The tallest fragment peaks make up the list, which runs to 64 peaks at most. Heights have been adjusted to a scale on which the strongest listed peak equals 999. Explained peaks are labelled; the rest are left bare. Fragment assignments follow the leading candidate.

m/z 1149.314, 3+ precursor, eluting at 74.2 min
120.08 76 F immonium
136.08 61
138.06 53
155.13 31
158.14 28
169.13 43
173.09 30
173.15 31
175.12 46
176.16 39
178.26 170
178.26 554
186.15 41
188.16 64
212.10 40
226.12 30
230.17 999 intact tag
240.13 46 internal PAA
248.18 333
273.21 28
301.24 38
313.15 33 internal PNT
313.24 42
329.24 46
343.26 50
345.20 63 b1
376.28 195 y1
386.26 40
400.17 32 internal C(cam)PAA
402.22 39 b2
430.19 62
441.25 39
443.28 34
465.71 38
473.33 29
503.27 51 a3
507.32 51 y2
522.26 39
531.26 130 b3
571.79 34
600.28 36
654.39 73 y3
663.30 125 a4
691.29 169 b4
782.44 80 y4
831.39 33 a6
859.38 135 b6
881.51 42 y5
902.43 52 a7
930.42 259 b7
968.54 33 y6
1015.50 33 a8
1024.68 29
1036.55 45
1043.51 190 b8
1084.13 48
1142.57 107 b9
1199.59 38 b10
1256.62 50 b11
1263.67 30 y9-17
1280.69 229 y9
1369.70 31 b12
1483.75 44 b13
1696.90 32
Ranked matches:
  (tmt)-N(deam)GEC(cam)PAALVGGINVLLK(tmt)PNTSVQFMK(tmt): 99%
Mods: a TMT 6/10/11-plex tag on the N-terminus, deamidation on N1, carbamidomethylation on C4, a TMT 6/10/11-plex tag on K17 and a TMT 6/10/11-plex tag on K26
Molecular formula: C145[13C]12H260N35[15N]3O43S2
Matched intensity: 60%
Backbone bonds with an ion: 19 of 25
Measured neutral mass: 3444.920 Da
Order taken from the database: P5-A6, V14-K17, P18-T20

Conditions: Taxonomy: Cricetulus griseus. Sample conditions: tmt channels: CHO-K1-IgG cells, CHL-YN-IgG cells, lung tissue (triplicates); fraction: 24. Digestion protease: trypsin. Fragmentation was carried out by HCD, with Orbitrap Fusion Lumos as the instrument.